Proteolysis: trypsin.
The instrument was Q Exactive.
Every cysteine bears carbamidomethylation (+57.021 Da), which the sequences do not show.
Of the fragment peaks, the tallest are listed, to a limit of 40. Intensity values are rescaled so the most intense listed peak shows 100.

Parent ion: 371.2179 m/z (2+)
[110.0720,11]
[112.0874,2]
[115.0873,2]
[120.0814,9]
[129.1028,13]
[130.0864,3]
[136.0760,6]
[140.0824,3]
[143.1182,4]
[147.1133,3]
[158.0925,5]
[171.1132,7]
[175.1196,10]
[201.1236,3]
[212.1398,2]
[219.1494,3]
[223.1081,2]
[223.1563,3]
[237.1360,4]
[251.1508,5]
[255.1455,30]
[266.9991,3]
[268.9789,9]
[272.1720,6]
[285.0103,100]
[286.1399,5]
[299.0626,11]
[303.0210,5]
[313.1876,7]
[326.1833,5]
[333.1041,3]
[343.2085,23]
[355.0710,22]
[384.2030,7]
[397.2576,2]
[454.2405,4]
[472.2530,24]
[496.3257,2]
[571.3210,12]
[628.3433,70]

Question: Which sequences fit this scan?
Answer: IGVEAPR 0.99

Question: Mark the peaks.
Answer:
- 112.0874: immonium R-NH3
- 143.1182: a2
- 158.0925: y1-NH3
- 171.1132: b2
- 175.1196: y1
- 255.1455: y2-NH3
- 272.1720: y2
- 286.1399: int. GVE
- 326.1833: y3-NH3
- 343.2085: y3
- 454.2405: y4-H2O
- 472.2530: y4
- 571.3210: y5
- 628.3433: y6

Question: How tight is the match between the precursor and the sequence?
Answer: The expected m/z is 371.2163, making the error +4.3 ppm.